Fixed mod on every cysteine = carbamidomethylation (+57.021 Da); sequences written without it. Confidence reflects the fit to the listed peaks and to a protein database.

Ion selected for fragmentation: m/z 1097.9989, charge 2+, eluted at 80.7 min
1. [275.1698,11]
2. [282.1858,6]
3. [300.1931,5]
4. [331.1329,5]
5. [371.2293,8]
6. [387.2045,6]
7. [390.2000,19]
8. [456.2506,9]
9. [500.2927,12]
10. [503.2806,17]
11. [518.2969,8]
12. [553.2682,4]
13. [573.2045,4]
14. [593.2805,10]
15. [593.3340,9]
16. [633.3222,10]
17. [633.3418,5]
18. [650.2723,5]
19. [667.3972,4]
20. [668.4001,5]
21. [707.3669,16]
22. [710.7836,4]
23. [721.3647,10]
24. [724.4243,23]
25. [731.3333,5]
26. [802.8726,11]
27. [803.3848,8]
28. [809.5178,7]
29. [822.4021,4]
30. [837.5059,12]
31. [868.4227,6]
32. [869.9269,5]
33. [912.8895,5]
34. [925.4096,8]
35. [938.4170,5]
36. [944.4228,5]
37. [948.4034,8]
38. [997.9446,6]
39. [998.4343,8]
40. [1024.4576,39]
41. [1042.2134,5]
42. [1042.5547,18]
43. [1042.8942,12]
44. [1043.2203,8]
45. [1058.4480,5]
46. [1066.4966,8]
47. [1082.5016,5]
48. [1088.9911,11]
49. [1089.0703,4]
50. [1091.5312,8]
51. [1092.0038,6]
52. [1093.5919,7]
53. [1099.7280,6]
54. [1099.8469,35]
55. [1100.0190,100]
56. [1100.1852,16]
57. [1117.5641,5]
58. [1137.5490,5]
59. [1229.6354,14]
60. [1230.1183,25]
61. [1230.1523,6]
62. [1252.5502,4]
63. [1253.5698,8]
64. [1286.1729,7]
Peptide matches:
#1 LSVAFDM(+15.99)YDISDDGFIDQK - 99%
Chemical formula: C97H143N21O35S
Theoretical neutral mass: 2193.9776 Da
Precursor mass error: +2.6 ppm
Share of listed intensity explained: 31%
Bonds covered: 13 of 18
Precursor neutral mass: 2193.983 Da
Order taken from the database: L1-S2, M7-Y8, S11-D12, G14-F15, Q18-K19
Fragment assignments:
ion	m/z
y2+	275.17
b3-H2O+	282.19
b3+	300.19
b4+	371.23
y3+	390.20
b5-H2O+	500.29
y4+	503.28
b5+	518.30
int. FDM(+15.99)Y	573.20
b6+	633.32
y6+	707.37
y7+	822.40
y15++	912.89
b8-H2O+	925.41
y16++	948.40
y17++	997.94
y9+	1024.46
b9+	1058.45
precursor-H2O++	1088.99
y10+	1137.55
y11+	1252.55

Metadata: Taxonomy: Adineta vaga. Recorded for this sample: material: whole animal soluble protein extract. Protease for the digest: trypsin. Spectra were acquired on timsTOF Pro.